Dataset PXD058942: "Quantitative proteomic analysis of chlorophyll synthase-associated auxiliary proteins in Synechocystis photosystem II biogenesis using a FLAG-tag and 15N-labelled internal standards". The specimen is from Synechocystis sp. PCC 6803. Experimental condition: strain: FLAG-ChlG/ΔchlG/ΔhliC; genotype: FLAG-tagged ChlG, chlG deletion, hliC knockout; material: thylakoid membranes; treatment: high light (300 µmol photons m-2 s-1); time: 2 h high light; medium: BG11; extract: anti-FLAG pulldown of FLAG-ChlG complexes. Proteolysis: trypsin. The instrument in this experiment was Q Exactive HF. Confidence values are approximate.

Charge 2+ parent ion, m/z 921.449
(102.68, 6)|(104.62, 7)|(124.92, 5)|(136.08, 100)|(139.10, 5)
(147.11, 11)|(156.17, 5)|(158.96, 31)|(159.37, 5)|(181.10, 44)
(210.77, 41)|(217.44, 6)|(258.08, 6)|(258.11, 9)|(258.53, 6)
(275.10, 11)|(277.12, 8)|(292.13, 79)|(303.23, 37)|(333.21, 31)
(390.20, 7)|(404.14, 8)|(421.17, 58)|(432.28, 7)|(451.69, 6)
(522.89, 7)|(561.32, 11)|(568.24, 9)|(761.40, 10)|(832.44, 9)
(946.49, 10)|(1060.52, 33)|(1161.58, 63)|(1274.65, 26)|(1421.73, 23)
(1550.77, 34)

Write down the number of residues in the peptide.
A total of 16 residues.

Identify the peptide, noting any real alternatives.
YQEFLTNNAAEEVSVK
Match probability: 0.99

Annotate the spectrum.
{"imm Y": 136.08, "y1": 147.11, "int. QE": 258.11, "b2-17": 275.10, "int. EF": 277.12, "b2": 292.13, "y3": 333.21, "int. EFL": 390.20, "b3-17": 404.14, "b3": 421.17, "y4": 432.28, "y5": 561.32, "b4": 568.24, "y7": 761.40, "y8": 832.44, "y9": 946.49, "y10": 1060.52, "y11": 1161.58, "y12": 1274.65, "y13": 1421.73, "y14": 1550.77}

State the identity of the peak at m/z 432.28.
Ion y4 is the peak at m/z 432.28: the last 4 residues (VSVK), charge 1+.

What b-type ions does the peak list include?
b2, b3 and b4.

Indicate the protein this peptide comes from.
Small ribosomal subunit protein bS6 (rpsF, P73636), residues 28 to 43.